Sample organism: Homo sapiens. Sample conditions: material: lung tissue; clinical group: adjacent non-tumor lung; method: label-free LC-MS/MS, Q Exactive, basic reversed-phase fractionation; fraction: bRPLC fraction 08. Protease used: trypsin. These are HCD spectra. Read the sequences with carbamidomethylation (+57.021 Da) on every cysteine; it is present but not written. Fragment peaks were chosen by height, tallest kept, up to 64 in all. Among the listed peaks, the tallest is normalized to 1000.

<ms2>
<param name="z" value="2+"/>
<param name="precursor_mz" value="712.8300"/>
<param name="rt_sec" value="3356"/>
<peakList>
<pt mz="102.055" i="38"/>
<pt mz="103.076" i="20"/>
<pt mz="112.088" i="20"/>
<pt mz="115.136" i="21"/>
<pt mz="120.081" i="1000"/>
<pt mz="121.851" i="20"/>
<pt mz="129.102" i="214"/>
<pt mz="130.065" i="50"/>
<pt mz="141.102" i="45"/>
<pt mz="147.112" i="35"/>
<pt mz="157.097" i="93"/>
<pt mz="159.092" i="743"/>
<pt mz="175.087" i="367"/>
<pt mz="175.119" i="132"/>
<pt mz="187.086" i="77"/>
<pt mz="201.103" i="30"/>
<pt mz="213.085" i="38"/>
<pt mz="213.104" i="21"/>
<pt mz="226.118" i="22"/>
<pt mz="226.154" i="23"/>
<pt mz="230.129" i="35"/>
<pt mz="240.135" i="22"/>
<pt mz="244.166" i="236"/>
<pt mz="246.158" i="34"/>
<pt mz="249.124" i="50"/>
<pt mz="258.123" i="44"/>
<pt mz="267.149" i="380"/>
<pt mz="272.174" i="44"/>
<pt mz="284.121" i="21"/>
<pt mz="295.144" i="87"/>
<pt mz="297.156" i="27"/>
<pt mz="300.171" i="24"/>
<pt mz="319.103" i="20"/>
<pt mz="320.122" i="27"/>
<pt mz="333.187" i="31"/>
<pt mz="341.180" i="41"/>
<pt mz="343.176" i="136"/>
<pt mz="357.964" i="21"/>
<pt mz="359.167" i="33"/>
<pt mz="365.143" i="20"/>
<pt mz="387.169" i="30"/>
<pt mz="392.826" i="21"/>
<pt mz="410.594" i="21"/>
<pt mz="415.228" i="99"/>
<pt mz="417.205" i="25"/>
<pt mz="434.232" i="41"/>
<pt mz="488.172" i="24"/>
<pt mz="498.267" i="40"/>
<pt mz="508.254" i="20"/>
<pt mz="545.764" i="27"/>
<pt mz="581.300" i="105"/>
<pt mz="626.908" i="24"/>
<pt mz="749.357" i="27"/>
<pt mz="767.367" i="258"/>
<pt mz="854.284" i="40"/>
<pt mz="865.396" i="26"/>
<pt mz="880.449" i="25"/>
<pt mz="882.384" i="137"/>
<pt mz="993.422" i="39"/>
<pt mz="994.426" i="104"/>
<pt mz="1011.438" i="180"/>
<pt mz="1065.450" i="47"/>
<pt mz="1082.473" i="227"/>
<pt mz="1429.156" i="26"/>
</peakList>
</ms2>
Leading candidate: (carb)-LWAEDGEFTSAR
Reliability: 90%
Competing matches: -
Mods: carbamylation on the N-terminus
Molecular formula: C62H89N17O22
Backbone bonds with an ion: 10 of 11
Protein match: PALM2-AKAP2 fusion protein (PALM2AKAP2, Q9Y2D5)
Measured neutral mass: 1423.645 Da
Order taken from the database: G6-E7
What each peak is: 102.055 = Imm-E; 112.088 = Imm-R-NH3; 120.081 = Imm-F; 129.102 = a1; 157.097 = b1; 159.092 = Imm-W; 175.119 = y1; 230.129 = WA-CO internal; 246.158 = y2; 249.124 = FT internal; 258.123 = WA internal; 333.187 = y3; 343.176 = b2; 387.169 = WAE internal; 417.205 = y4-NH3; 434.232 = y4; 581.300 = y5; 749.357 = y7-H2O; 767.367 = y7; 882.384 = y8; 993.422 = y9-H2O; 1011.438 = y9; 1065.450 = y10-NH3; 1082.473 = y10